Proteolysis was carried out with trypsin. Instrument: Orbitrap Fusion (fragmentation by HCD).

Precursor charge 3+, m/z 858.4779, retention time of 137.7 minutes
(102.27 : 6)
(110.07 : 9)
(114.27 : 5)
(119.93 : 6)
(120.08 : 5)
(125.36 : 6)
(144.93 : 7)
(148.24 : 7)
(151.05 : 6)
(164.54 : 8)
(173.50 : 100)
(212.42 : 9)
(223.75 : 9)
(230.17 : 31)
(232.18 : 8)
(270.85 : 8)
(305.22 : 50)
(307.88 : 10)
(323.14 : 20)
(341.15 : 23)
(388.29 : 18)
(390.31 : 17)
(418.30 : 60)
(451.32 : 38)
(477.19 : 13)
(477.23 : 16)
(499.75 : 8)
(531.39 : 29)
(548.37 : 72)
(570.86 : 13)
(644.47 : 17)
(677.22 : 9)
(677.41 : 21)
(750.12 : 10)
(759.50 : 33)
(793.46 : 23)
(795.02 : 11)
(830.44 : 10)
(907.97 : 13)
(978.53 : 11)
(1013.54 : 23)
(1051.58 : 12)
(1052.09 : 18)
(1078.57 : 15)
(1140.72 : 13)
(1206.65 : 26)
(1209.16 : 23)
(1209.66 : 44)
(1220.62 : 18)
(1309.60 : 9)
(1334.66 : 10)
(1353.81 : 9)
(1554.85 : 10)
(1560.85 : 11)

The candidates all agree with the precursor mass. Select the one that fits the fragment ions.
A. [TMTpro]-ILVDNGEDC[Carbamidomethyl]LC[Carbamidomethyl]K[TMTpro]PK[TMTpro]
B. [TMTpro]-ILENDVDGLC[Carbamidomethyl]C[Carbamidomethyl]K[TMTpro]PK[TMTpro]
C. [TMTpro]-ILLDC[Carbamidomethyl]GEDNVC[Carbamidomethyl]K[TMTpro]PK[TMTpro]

Answer: C, [TMTpro]-ILLDC[Carbamidomethyl]GEDNVC[Carbamidomethyl]K[TMTpro]PK[TMTpro].

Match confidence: 99%
Marked peaks: 451.32: y1, 548.37: y2, 1140.72: y4, 570.86: y4^2, 1353.81: y6, 677.41: y6^2, 907.97: y10^2, 1078.57: y13^2, 418.30: b1, 531.39: b2, 644.47: b3, 759.50: b4, 1220.62: b8, 1334.66: b9, 1013.54: b12^2, 390.31: a1, 305.22: intact tag